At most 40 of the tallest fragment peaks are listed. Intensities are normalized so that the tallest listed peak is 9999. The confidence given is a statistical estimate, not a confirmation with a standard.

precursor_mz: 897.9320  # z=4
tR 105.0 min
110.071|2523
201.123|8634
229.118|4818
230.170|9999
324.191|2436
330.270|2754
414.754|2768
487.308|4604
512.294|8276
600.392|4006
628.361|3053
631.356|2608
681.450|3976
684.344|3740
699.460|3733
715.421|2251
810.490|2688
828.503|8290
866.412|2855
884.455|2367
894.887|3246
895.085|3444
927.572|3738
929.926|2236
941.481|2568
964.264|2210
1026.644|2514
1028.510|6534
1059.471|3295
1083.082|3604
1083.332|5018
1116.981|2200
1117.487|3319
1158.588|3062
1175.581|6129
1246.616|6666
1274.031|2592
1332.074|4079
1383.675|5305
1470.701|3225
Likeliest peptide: EVIK(+229.16)EVVNSEDGSDC(+57.02)DLSHAFSGSLGDLHSR (very strong)
Modified residues: a TMT 6/10/11-plex tag on K4 and carbamidomethylation on C15
Formula: C147[13C]4H239N42[15N]O56S
Calculated mass: 3587.7001 Da
Error: -0.3 ppm
Fragment annotation: 230.17 [tag ion], 201.12 [a2], 828.50 [b5], 512.29 [y4], 1246.62 [y12], 1028.51 [y10], 1175.58 [y11], 1383.68 [y13], 229.12 [b2], 487.31 [internal K(+229.16)E], 600.39 [internal IK(+229.16)E], 681.45 [b4-H2O], 684.34 [y6], 927.57 [b6], 699.46 [b4], 1117.49 [y21++ M+1], 1059.47 [y20++], 1470.70 [y14], 414.75 [b5++], 810.49 [b5-H2O], 941.48 [y9], 110.07 [Imm-H], 1026.64 [b7], 324.19 [b3-H2O], 884.46 [y8], 929.93 [y17++], 1116.98 [y21++]

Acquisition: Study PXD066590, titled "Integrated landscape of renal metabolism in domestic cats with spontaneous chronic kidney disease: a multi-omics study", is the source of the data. In terms of species, the sample is from Felis catus. Experimental condition: material: kidney medulla. The protease used was trypsin. Instrument used: Orbitrap Fusion Lumos.